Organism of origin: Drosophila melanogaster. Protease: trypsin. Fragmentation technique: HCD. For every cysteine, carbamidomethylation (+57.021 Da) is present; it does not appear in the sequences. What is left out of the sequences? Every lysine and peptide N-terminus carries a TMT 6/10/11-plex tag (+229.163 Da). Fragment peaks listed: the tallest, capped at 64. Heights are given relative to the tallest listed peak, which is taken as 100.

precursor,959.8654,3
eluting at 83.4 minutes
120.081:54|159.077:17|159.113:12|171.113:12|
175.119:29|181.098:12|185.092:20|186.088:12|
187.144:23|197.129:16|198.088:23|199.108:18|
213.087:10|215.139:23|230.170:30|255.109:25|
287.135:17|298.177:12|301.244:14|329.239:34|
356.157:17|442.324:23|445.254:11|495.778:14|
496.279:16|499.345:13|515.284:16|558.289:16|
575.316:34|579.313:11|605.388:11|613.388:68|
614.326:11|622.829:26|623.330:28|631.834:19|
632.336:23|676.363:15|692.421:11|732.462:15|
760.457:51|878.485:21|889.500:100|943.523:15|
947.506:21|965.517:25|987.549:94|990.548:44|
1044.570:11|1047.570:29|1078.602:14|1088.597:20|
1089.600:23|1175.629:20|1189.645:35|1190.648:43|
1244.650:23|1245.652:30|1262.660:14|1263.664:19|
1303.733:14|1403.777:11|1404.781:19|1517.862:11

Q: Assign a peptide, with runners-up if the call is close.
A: {"VLGNFETGQSVLTLTTPTLTPTTTR": "confident"}

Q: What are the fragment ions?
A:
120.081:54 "imm. F"|159.077:17 "int TG"|159.113:12 "unknown"|171.113:12 "int LG"|
175.119:29 "y1+"|181.098:12 "int TP-H2O"|185.092:20 "unknown"|186.088:12 "int GQ"|
187.144:23 "int LT-CO"|197.129:16 "int LT-H2O"|198.088:23 "unknown"|199.108:18 "int TP"|
213.087:10 "unknown"|215.139:23 "int LT"|230.170:30 "intact tag"|255.109:25 "unknown"|
287.135:17 "int TGQ"|298.177:12 "unknown"|301.244:14 "a1+"|329.239:34 "b1+"|
356.157:17 "unknown"|442.324:23 "b2+"|445.254:11 "unknown"|495.778:14 "unknown"|
496.279:16 "unknown"|499.345:13 "b3+"|515.284:16 "unknown"|558.289:16 "y5-NH3+"|
575.316:34 "y5+"|579.313:11 "unknown"|605.388:11 "unknown"|613.388:68 "b4+"|
614.326:11 "unknown"|622.829:26 "unknown"|623.330:28 "unknown"|631.834:19 "unknown"|
632.336:23 "unknown"|676.363:15 "y6+"|692.421:11 "unknown"|732.462:15 "a5+"|
760.457:51 "b5+"|878.485:21 "unknown"|889.500:100 "b6+"|943.523:15 "unknown"|
947.506:21 "unknown"|965.517:25 "unknown"|987.549:94 "y9+"|990.548:44 "b7+"|
1044.570:11 "unknown"|1047.570:29 "b8+"|1078.602:14 "unknown"|1088.597:20 "y10+"|
1089.600:23 "y10+ M+1"|1175.629:20 "b9+"|1189.645:35 "y11+"|1190.648:43 "y11+ M+1"|
1244.650:23 "b10-H2O+"|1245.652:30 "b10-H2O+ M+1"|1262.660:14 "b10+"|1263.664:19 "b10+ M+1"|
1303.733:14 "unknown"|1403.777:11 "y13+"|1404.781:19 "unknown"|1517.862:11 "unknown"

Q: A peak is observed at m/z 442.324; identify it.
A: What appears at m/z 442.324 is b2+, namely the first 2 residues (VL), charge 1+.